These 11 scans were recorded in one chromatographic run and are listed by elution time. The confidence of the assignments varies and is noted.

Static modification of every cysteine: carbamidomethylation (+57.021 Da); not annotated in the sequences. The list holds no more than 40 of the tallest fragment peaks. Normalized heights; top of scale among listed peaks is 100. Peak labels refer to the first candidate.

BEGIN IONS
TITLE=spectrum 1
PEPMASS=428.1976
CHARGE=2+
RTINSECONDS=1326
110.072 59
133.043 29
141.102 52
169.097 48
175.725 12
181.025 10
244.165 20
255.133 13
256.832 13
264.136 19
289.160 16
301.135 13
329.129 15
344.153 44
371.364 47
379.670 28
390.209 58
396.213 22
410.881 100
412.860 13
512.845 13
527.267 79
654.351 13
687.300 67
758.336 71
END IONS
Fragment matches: 289.160: y3; 390.209: y4; 527.267: y5; 264.136: y5++; 687.300: y6; 344.153: y6++; 758.336: y7; 379.670: y7++; 169.097: b2; 329.129: b3; 255.133: y5-H2O++; 141.102: a2; 301.135: a3; 110.072: imm(H); 133.043: imm(C(cam))
Match: PACHTGGR
Confidence: very high, 99%

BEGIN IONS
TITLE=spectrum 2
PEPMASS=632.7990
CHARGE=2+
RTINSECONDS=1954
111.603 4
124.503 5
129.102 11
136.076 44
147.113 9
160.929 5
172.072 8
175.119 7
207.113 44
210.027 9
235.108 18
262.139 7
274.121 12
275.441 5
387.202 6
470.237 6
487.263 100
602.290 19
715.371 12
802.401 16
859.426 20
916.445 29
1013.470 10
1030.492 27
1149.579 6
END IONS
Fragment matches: 175.119: y1; 487.263: y4; 602.290: y5; 715.371: y6; 802.401: y7; 859.426: y8; 916.445: y9; 1030.492: y10; 235.108: b2; 470.237: y4-NH3; 1013.470: y10-NH3; 207.113: a2; 172.072: internal-NG; 136.076: imm(Y)
Match: AYNGGSLDPNTR
Confidence: very high, 99%
Cleavage: one end was not made by the enzyme

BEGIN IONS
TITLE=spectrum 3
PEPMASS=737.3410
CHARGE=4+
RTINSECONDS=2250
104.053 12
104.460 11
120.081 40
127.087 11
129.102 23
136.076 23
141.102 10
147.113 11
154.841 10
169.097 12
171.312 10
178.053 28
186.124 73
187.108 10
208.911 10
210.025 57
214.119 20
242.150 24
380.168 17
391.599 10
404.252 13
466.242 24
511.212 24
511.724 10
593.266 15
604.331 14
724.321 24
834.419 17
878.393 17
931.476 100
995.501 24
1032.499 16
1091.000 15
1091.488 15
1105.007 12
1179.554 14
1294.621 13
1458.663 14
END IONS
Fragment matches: 147.113: y1; 404.252: y3; 604.331: y5; 834.419: y7; 931.476: y8; 466.242: y8++; 1294.621: y11; 214.119: b2; 724.321: b6; 878.393: b8; 129.102: y1-H2O; 593.266: b12-H2O++; 186.124: a2; 380.168: internal-NQH; 511.212: internal-NQHM; 104.053: imm(M); 120.081: imm(F); 136.076: imm(Y)
Match: NVNQHMPGPGGNERYDFTPTEAEKEK selected as M+1
Confidence: moderate, 70%
Not ruled out: NVNQHMPGPGGN[+0.9840]ERYDFTPTEAEKEK (very low, 15%)

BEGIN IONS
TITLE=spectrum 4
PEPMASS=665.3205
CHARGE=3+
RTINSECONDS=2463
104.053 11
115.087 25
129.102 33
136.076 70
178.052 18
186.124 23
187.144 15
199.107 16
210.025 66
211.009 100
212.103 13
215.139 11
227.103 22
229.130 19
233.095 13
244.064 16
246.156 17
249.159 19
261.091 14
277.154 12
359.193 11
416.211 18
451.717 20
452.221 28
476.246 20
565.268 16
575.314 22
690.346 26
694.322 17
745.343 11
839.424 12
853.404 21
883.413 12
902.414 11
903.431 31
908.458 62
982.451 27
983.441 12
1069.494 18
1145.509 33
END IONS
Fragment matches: 246.156: y2; 476.246: y4; 575.314: y5; 690.346: y6; 853.404: y7; 982.451: y8; 1145.509: y9; 745.343: y12++; 883.413: y14++; 229.130: y2-NH3; 136.076: imm(Y)
Match: ARYLTDKYEYDVTEAR selected as M+1
Confidence: high, 90%

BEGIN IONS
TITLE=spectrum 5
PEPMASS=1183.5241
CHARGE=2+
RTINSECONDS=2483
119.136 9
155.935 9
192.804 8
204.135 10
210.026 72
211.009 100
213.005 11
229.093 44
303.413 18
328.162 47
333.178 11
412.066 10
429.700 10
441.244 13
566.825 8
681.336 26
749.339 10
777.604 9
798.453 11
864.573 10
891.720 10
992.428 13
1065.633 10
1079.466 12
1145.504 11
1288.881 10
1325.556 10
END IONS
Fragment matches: 1325.556: y11; 229.093: b2; 328.162: b3; 441.244: b4
Match: NNVLAERN[+0.9840]ENM[+15.9949]SDQAMEVER
Confidence: very low, 20%
Not ruled out: NNVLAERNENMSDQAM[+15.9949]EVER selected as M+1 (very low, 15%); NNVLAERNENM[+15.9949]SDQAMEVER selected as M+1 (very low, 10%)

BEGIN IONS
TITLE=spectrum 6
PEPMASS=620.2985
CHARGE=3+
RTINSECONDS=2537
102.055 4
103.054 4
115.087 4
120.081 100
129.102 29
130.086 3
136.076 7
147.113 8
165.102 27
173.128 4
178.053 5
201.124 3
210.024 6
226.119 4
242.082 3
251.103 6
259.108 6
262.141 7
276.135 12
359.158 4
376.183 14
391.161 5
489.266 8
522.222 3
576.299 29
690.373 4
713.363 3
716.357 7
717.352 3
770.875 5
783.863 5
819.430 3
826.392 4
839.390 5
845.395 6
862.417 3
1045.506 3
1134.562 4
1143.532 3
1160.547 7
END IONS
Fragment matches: 147.113: y1; 262.141: y2; 376.183: y3; 489.266: y4; 576.299: y5; 276.135: b2; 391.161: b3; 129.102: y1-H2O; 130.086: y1-NH3; 359.158: y3-NH3; 716.357: y6-NH3; 845.395: y7-NH3; 1045.506: y9-NH3; 1160.547: y10-NH3; 783.863: y13-NH3++; 259.108: b2-NH3; 173.128: internal-SL-CO; 201.124: internal-SL; 522.222: internal-DYKD; 102.055: imm(E); 120.081: imm(F); 136.076: imm(Y)
Match: FQDYKDSLER[+0.9840]SLNDK
Confidence: high, 90%

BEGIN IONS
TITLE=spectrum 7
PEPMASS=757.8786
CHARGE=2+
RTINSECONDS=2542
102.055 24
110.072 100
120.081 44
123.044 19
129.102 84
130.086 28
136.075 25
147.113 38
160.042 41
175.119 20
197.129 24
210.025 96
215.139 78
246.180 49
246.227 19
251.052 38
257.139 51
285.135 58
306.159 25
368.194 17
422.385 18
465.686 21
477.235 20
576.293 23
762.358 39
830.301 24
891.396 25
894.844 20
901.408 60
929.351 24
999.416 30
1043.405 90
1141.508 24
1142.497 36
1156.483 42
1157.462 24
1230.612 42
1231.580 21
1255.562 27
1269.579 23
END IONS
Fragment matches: 147.113: y1; 246.180: y2; 1230.612: y11; 285.135: b2; 830.301: b7; 929.351: b8; 1043.405: b9; 1156.483: b10; 1269.579: b11; 129.102: y1-H2O; 130.086: y1-NH3; 257.139: a2; 102.055: imm(E); 110.072: imm(H); 120.081: imm(F)
Match: HFEN[+0.9840]EDGVNIIVK
Confidence: moderate, 75%
Not ruled out: HFENEDGVN[+0.9840]IIVK (very low, 15%)

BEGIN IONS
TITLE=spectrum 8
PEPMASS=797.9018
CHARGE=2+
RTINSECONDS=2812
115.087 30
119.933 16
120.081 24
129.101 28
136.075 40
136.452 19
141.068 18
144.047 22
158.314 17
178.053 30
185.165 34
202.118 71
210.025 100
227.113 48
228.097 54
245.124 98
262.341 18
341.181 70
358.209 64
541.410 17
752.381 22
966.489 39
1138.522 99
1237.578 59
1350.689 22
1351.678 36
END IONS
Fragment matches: 752.381: y6; 966.489: y8; 1138.522: y10; 1237.578: y11; 1350.689: y12; 129.101: y1-H2O; 227.113: b2-NH3; 136.075: imm(Y)
Match: SRLVGDVDYDEVVK selected as M+1
Confidence: low, 50%

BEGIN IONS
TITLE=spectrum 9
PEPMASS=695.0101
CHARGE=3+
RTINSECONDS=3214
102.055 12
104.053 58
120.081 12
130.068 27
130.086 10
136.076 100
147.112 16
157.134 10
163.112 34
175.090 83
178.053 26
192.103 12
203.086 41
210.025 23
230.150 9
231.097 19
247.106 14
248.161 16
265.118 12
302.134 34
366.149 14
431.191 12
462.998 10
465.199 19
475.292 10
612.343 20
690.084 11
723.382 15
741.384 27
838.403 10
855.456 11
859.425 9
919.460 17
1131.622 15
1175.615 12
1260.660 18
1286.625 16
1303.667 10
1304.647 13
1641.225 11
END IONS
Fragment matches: 147.112: y1; 248.161: y2; 1303.667: y10; 203.086: b2; 366.149: b3; 130.086: y1-NH3; 230.150: y2-H2O; 1286.625: y10-NH3; 175.090: a2; 231.097: internal-TE; 247.106: internal-YT-H2O; 265.118: internal-YT; 302.134: internal-TEA; 465.199: internal-AYTE; 102.055: imm(E); 104.053: imm(M); 136.076: imm(Y)
Match: MAYTEAIEYLREHN[+0.9840]ITK
Confidence: moderate, 80%

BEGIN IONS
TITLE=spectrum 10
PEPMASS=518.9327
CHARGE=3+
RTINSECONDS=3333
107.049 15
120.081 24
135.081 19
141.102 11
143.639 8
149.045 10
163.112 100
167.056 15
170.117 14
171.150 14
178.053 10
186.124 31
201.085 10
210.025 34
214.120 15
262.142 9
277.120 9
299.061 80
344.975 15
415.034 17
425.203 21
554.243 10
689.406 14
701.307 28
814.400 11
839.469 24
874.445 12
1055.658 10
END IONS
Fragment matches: 262.142: y2; 425.203: y3; 554.243: y4; 701.307: y5; 814.400: y6; 214.120: b2; 186.124: a2; 120.081: imm(F)
Match: NVAEIGRLFEYDK selected as M+1
Confidence: low, 45%
Not ruled out: N[+0.9840]VAEIGRLFEYDK (low, 45%)

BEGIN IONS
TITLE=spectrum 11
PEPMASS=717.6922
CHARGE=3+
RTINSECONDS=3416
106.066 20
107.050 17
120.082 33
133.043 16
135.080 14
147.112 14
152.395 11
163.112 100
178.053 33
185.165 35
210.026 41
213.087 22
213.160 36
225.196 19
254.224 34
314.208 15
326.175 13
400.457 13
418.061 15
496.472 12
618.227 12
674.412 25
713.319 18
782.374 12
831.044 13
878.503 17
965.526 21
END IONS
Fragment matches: 147.112: y1; 674.412: y6; 878.503: y8; 965.526: y9; 213.160: b2; 314.208: b3; 185.165: a2; 120.082: imm(F); 133.043: imm(C(cam))
Match: VLTPDLGGN[+0.9840]GTCSGFTAEIIK
Confidence: high, 90%

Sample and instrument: Digestion enzyme: trypsin. The instrument was Q Exactive, and the fragmentation method was HCD.